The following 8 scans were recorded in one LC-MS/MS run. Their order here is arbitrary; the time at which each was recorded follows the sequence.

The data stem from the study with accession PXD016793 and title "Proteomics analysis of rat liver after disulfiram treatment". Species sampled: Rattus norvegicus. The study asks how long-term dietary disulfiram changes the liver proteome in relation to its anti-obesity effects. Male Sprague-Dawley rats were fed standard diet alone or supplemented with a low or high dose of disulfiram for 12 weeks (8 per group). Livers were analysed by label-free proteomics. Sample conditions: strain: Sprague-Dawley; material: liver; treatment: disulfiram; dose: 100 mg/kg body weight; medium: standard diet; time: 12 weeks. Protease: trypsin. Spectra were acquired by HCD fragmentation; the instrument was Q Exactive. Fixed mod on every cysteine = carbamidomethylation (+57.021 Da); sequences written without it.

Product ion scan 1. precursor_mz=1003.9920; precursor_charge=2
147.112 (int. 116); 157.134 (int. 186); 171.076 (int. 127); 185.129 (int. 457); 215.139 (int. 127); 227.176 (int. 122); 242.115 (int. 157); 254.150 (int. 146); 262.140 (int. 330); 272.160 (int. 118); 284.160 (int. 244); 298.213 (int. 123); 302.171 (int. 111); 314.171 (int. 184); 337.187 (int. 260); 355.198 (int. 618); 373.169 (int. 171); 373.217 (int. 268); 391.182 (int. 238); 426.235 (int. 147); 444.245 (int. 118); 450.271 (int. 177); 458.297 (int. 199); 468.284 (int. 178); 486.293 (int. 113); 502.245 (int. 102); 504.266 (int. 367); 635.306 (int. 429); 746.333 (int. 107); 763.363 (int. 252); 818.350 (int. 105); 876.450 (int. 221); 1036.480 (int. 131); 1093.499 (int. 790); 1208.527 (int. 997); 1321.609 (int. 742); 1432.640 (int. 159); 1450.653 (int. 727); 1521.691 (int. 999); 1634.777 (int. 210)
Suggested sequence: LASTLAELDGCLQMLEDK, 99%
Annotation: y13 1521.691; y10 1208.527; y9 1093.499; y11 1321.609; y12 1450.653; b4-18 355.198; b2 185.129; y5 635.306; y4 504.266; y2 262.140; y6 763.363; internal STL-18 284.160; y3 391.182; y7 876.450; y14 1634.777; a5 458.297; a2 157.134; internal LAE 314.171; b5-18 468.284; y3-18 373.169; y12-18 1432.640; b3-18 254.150; y8 1036.480; internal TL 215.139; b3 272.160; y1 147.112; b5 486.293; internal STL 302.171; y6-17 746.333
RT (min): 134.9

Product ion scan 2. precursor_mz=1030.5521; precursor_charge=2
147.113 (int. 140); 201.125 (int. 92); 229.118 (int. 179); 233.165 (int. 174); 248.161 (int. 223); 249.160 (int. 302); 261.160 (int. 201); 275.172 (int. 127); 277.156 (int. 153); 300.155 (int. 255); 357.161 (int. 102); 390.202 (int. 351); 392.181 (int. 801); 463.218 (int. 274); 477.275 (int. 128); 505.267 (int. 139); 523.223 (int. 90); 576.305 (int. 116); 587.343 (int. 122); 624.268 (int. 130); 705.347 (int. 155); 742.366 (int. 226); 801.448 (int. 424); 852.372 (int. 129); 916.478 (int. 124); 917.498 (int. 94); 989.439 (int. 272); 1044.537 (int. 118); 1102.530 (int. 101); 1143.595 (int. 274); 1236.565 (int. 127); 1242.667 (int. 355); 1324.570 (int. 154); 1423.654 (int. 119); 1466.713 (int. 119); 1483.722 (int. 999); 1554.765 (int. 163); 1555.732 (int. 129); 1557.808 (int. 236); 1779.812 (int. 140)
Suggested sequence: LFEISDIVVQDPSKDVGAK, 99%
Annotation: y8 801.448; y12 1242.667; b3 390.202; y11 1143.595; y15 1557.808; b2 261.160; a2 233.165; b6 705.347; y1 147.113; y3 275.172; y9 916.478; y10 1044.537; b8 917.498; y2-17 201.125
Probably co-isolated: YIDLAPNGLLHEVTCDTK [z=2] - y2 248.161; b2 277.156; b3 392.181; b4 505.267; b5 576.305; y5 624.268; y7 852.372; y8 989.439; y13 1483.722; y14 1554.765
RT (min): 119.7

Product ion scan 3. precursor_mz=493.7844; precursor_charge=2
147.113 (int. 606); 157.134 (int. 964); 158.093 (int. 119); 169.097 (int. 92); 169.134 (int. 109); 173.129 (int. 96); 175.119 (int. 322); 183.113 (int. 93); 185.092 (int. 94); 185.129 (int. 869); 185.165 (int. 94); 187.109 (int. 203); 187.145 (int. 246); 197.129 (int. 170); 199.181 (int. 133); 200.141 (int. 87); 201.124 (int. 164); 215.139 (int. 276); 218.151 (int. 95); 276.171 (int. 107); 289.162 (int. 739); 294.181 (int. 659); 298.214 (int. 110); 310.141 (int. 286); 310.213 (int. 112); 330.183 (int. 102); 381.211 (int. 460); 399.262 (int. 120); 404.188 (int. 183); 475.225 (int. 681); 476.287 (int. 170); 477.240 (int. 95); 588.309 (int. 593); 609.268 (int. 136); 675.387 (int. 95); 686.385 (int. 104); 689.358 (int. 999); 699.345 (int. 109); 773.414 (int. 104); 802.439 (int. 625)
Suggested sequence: ALLTLADGGR, 99%
Annotation: y7 689.358; a2 157.134; b2 185.129; y3 289.162; y5 475.225; y8 802.439; y6 588.309; y1 175.119; internal LT 215.139; internal LT-28 187.145; y4 404.188; internal LT-18 197.129; b4 399.262; y1-17 158.093; b3 298.214
RT (min): 81.0

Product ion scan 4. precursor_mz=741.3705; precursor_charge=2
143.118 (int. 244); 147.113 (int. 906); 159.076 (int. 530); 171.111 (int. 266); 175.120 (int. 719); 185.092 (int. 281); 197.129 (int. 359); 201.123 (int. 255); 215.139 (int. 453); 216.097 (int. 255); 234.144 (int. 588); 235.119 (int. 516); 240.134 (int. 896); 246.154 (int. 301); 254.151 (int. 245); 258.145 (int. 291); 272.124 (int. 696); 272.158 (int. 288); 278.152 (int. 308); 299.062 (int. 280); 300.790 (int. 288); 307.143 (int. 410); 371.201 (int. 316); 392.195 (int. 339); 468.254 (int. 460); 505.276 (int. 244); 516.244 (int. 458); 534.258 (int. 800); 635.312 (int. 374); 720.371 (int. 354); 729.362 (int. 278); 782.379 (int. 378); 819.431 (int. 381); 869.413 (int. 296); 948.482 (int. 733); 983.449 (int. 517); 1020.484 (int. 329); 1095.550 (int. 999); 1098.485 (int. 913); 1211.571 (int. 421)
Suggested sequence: [Acetyl]-SEKFEVTNLNMK, 99%
Annotation: y9 1095.550; y1 147.113; b4 534.258; y8 948.482; b4-18 516.244; y7 819.431; y6 720.371; y3 392.195; y2 278.152; y4 505.276
RT (min): 91.7

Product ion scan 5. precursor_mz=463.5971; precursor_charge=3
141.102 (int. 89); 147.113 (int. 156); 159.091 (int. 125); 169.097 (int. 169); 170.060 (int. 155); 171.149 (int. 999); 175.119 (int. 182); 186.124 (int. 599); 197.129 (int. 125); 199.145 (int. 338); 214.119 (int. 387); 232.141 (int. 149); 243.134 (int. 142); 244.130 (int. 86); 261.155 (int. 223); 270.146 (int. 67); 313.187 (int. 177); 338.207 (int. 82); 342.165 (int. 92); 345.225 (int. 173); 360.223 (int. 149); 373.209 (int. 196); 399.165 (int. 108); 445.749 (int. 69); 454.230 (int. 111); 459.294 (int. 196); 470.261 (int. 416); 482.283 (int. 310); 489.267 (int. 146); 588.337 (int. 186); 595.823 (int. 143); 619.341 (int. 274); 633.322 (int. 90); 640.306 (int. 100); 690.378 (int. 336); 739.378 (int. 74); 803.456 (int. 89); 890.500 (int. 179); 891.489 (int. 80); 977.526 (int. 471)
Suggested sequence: VVNVSSLAHHLGR, 99%
Annotation: a2 171.149; internal VN-28 186.124; y9 977.526; internal VN 214.119; b2 199.145; y6 690.378; y4 482.283; y5 619.341; y1 175.119; y8 890.500; b3 313.187; y3 345.225; y2 232.141; y9^2 489.267; y11^2 595.823; y7 803.456; y8^2 445.749
RT (min): 72.6

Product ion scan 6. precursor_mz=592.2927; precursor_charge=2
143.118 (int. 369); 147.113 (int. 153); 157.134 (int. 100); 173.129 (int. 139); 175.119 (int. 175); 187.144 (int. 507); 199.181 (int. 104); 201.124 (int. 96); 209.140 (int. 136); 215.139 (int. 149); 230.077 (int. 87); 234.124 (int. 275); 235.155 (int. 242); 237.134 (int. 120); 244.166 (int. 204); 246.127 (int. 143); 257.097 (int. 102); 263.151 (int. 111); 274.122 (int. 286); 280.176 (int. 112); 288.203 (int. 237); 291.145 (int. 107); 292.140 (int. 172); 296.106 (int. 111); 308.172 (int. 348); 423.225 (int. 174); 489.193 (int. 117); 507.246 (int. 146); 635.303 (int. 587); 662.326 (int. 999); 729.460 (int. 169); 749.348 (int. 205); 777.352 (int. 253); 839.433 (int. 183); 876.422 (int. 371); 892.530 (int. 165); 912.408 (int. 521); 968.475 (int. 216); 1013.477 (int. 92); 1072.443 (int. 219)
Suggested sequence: TLYGSVCDLR, 98%
Annotation: y5 662.326; a2 187.144; y2 288.203; y6 749.348; y1 175.119; b2 215.139
Probably co-isolated: LCYNPDFEK [z=2] - y1 147.113; b2 274.122; y3 423.225; y5 635.303; y7 912.408; y8 1072.443
RT (min): 69.3

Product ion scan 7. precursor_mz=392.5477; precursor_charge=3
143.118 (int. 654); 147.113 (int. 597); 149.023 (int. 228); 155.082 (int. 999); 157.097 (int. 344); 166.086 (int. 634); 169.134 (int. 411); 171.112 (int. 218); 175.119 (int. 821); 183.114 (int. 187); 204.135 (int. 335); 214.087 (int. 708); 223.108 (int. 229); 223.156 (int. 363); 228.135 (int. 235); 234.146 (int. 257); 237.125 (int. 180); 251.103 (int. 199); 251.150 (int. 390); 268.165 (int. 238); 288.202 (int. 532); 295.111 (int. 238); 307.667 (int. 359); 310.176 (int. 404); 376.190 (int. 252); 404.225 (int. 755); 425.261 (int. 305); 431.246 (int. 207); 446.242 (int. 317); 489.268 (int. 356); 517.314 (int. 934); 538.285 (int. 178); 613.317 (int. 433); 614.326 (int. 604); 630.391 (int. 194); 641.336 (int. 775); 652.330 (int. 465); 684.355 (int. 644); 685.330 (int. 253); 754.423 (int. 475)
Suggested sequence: NGLHLSEHIR, 99%
Annotation: y1 175.119; y5 641.336; y2 288.202; y6 754.423; y7^2 446.242; y3 425.261; b7^2 376.190
RT (min): 48.0

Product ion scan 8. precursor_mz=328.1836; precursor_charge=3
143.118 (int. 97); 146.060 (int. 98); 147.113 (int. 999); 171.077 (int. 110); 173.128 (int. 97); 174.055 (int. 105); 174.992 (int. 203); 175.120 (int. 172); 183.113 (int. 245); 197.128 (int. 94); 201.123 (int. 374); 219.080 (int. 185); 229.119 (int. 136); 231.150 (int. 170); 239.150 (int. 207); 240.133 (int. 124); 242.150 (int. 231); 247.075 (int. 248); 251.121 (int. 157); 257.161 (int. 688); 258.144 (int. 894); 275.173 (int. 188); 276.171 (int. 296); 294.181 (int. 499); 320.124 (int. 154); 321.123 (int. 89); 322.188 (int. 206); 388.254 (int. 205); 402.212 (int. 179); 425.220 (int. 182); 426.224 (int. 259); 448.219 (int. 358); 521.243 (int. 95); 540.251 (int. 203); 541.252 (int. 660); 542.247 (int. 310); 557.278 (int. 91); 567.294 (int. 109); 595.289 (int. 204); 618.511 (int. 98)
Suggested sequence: KFGDFIQK, 98%
Annotation: y1 147.113; y2-17 258.144; y2-18 257.161; b4 448.219; b2 276.171; y3 388.254; b5 595.289; y2 275.173; internal FGD 320.124; a5 567.294
RT (min): 62.0